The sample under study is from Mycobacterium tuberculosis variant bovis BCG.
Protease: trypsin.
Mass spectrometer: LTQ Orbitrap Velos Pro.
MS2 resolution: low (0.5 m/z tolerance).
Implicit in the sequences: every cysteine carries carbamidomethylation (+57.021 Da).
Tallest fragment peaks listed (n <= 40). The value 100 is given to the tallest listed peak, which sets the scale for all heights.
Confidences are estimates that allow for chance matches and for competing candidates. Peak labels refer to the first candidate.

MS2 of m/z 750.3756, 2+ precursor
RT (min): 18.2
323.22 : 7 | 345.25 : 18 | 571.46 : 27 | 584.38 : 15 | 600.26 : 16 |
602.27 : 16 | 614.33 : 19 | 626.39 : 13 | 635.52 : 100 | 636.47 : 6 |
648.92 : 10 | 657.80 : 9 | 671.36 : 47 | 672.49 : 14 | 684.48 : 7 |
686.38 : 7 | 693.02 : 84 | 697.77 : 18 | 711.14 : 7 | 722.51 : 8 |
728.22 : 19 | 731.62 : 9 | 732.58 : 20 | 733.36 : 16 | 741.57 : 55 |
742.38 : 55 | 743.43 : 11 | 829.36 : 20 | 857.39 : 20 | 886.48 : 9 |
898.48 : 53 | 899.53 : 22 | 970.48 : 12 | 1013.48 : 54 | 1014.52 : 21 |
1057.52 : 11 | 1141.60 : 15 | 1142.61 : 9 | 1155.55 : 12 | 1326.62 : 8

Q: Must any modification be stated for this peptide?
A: No, none.

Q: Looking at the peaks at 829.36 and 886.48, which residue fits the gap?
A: A gap of 57.12 fits glycine (G), residue mass 57.02.

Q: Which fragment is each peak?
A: 345.25 is y3 | 571.46 is y12++ | 584.38 is b5-H2O | 602.27 is b5 | 614.33 is y6 | 626.39 is y13-H2O++ | 635.52 is y13++ | 671.36 is y7 | 672.49 is y7 isotope | 693.02 is y14++ | 741.57 is prec-H2O++ | 742.38 is y8 | 743.43 is y8 isotope | 829.36 is b8 | 886.48 is b9 | 898.48 is y10 | 899.53 is y10 isotope | 1013.48 is y11 | 1014.52 is y11 isotope | 1141.60 is y12 | 1142.61 is y12 isotope | 1155.55 is b12

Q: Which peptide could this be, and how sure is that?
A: DDKKDGVAGPGDAVR
Confidence in the match: 99%